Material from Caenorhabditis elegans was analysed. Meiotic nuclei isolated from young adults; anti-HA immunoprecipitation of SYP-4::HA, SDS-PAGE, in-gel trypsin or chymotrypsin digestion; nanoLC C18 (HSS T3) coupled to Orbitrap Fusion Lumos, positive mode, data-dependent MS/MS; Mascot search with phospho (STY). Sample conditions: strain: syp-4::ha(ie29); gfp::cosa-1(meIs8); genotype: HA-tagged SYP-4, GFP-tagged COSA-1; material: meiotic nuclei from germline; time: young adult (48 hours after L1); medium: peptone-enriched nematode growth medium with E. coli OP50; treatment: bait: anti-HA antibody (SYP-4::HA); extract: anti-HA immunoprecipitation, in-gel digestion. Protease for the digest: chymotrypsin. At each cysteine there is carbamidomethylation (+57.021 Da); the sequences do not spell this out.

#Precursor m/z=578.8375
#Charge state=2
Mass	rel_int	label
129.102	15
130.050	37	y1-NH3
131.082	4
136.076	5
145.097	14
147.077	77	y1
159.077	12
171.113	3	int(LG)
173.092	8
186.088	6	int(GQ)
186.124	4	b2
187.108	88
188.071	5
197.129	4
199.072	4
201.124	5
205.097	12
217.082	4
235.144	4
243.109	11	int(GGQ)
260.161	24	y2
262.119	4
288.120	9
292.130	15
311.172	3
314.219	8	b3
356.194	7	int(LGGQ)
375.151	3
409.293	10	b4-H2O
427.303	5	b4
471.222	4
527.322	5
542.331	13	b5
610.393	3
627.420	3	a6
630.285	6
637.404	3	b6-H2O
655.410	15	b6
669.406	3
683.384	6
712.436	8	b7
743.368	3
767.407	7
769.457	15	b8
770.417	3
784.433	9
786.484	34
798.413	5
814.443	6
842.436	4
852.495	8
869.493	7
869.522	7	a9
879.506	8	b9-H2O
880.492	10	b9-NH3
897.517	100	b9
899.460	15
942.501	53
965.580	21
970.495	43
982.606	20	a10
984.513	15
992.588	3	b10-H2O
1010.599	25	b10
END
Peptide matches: {"KGKLDLGGQIQ": "99%"}
Calculated monoisotopic mass: 1155.6612 Da
Error: -0.6 ppm
Matched intensity: 47%
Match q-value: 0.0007
Protein match: Nematode Specific Peptide family (nsph-2, Q94401)
Taxon: Caenorhabditis elegans
Measured neutral mass: 1155.660 Da
Order not shown by the fragments: K1-G2